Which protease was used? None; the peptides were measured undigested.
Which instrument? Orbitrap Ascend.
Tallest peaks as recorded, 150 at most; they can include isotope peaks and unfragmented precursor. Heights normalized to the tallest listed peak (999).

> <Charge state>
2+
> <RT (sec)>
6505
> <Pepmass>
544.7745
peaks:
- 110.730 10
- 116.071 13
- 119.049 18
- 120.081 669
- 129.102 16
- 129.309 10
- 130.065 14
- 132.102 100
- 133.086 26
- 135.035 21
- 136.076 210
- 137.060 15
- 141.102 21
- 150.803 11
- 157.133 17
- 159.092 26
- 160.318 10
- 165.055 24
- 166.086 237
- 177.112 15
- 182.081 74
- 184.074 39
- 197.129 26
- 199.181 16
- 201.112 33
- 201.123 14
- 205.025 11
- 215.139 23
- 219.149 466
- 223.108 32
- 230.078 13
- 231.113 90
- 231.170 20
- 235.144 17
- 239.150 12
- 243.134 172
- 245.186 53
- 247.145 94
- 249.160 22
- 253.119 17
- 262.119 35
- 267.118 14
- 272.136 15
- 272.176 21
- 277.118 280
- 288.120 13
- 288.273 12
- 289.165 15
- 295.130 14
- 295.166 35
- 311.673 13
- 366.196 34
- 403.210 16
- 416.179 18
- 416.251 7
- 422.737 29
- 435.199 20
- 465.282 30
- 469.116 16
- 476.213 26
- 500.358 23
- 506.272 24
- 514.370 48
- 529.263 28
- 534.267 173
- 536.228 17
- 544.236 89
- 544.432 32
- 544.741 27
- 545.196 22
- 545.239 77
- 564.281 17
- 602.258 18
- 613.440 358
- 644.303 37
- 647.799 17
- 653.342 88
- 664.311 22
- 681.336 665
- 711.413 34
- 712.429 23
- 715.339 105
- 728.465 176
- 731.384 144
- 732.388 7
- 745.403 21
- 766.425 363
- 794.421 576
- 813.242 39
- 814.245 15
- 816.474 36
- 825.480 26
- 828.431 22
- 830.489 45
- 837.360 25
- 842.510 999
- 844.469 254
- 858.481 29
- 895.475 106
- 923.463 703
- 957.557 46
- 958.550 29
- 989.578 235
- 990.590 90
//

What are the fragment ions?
{"923.46": "b7", "120.08": "immonium F", "681.34": "b5", "794.42": "b6", "766.43": "a6", "277.12": "y2-H2O", "166.09": "y1", "136.08": "immonium Y", "534.27": "b4", "243.13": "IE internal", "653.34": "a5", "506.27": "a4", "215.14": "IE-CO internal", "664.31": "b5-NH3", "435.20": "b3", "272.14": "b2", "295.13": "y2"}

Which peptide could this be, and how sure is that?
1) RDYVFIEF (prob. 0.99)
Probable second peptide in the scan: VFNDVRLLL/2 at m/z 544.83, with y1 132.10, y2 245.19, b2 247.15, b4 476.21, y4 514.37, y5 613.44, y6 728.47, b6 731.38, y7 842.51, b7 844.47, b8 957.56, y8 989.58